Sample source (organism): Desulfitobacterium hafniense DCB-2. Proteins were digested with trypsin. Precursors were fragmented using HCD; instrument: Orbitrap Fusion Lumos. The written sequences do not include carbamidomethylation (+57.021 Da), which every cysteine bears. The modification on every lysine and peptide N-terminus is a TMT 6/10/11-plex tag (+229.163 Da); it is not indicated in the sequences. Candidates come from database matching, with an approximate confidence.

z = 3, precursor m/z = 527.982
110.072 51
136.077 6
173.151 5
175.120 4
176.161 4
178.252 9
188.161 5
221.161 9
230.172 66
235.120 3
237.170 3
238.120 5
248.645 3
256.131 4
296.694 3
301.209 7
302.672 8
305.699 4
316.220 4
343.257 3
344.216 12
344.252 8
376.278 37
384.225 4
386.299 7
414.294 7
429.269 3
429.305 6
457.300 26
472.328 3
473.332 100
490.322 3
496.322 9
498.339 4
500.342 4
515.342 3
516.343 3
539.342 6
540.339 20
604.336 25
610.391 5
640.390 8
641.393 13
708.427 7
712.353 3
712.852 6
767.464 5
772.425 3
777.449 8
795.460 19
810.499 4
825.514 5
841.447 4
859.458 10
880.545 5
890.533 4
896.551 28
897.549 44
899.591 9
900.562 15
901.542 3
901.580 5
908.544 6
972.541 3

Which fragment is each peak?
376.28  y1 +K
473.33  y2 +P
237.17  y2^2+
610.39  y3 +H
305.70  y3^2+
344.22  b1 +N
457.30  b2 +L
604.34  b3 +M(ox)
772.43  b5 +PA
859.46  b6 +S
972.54  b7 +I
540.34  b3-CH4SO
708.43  b5-CH4SO
795.46  b6-CH4SO
841.45  b6-H2O
908.54  b7-CH4SO
316.22  a1
429.31  a2
235.12  int. HP
238.12  int. PAS-H2O
256.13  int. PAS
110.07  immonium H
230.17  intact tag

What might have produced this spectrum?
NLM(ox)PASIHPK 0.99

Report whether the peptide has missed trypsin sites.
It has none.